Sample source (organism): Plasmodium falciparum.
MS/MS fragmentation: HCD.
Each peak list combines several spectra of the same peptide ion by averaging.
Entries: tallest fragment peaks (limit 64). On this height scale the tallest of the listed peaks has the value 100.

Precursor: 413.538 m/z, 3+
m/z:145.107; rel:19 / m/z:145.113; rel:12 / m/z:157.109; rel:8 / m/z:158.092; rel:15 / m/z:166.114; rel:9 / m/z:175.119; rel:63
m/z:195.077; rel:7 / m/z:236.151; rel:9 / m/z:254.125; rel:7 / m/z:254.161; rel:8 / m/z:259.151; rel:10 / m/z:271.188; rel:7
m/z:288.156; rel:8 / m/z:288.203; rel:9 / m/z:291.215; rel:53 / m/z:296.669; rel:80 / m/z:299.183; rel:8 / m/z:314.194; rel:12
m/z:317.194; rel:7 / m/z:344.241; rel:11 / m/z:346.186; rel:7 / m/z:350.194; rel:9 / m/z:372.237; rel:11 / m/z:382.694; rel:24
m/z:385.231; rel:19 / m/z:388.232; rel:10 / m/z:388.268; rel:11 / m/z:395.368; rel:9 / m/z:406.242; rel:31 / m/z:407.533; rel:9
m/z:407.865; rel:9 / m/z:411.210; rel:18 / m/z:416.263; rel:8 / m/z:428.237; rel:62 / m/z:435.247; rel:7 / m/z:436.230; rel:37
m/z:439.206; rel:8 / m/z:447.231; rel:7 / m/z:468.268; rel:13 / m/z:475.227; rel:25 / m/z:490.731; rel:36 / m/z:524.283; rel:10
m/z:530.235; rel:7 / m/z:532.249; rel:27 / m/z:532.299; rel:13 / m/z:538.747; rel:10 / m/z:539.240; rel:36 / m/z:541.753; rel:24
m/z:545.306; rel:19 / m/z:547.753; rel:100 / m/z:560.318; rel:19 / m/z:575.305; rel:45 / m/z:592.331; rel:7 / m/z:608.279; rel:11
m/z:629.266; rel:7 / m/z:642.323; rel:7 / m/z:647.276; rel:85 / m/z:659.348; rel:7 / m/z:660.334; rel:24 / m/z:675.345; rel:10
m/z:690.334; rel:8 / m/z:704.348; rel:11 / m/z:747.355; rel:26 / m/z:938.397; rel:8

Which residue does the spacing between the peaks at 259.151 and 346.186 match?
Difference 87.035, in line with serine (S) (residue mass 87.032).

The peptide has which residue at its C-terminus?
Arginine (R)

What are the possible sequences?
(+144.10)-NSEGDFNRR 0.99

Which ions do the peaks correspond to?
intact tag (145.11) | y1-H2O (157.11) | y1-NH3 (158.09) | y2(2+) (166.11) | y1 (175.12) | b1 (259.15) | y4-NH3(2+) (288.16) | y4(2+) (296.67) | y2-NH3 (314.19) | b2 (346.19) | y6(2+) (382.69) | p-H2O(3+) (407.53) | p-NH3(3+) (407.87) | y3-NH3 (428.24) | b3 (475.23) | y8(2+) (490.73) | b4 (532.25) | y4-NH3 (575.31) | y4 (592.33) | b5-H2O (629.27) | b5 (647.28) | y5-NH3 (690.33) | y6-NH3 (747.36)

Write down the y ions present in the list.
y1, y2, y4, y6 and y8.

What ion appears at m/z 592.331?
m/z 592.331 is identified as y4, representing the last 4 residues (FNRR), charge 1+.

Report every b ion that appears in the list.
b1, b2, b3, b4 and b5.